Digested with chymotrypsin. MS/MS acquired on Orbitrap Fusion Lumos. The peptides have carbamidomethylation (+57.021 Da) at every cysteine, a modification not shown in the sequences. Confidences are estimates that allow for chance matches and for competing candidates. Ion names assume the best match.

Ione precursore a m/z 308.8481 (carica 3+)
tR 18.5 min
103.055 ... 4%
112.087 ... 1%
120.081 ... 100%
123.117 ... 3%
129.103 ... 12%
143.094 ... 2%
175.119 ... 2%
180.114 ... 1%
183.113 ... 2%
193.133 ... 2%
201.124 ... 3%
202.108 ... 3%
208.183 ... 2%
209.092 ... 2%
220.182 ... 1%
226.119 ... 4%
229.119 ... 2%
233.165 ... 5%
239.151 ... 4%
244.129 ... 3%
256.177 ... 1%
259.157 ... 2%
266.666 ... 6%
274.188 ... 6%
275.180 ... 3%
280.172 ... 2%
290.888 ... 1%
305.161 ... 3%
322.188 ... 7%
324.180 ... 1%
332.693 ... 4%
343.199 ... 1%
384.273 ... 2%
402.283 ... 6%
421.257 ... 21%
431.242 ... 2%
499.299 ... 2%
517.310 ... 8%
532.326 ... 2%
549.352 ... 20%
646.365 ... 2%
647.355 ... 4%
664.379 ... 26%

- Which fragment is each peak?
  322.19 y2 | 421.26 y3 | 549.35 y4 | 275.18 y4(2+) | 664.38 y5 | 332.69 y5(2+) | 305.16 y2-17 | 532.33 y4-17 | 266.67 y4-17(2+) | 646.37 y5-18 | 647.36 y5-17 | 324.18 y5-17(2+) | 244.13 b4-17(2+) | 233.17 a2 | 201.12 int ID-28 | 229.12 int ID | 256.18 int VR | 343.20 int DKV | 384.27 int KVR | 499.30 int DKVR | 112.09 immonium R-17 | 120.08 immonium F

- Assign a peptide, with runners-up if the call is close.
  - FIDKVRF (confidence 98%)

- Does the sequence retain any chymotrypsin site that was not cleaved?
  1: after F1.

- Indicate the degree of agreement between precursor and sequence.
  Against the calculated m/z of 308.8482, the error is -0.4 ppm.

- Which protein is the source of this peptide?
  Keratin, type II cytoskeletal 73 (KRT73, Q86Y46), residues 146 to 152; number of other genes with the same peptide: 22.

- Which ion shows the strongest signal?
  What appears at m/z 120.081 is immonium F, namely the immonium ion of phenylalanine.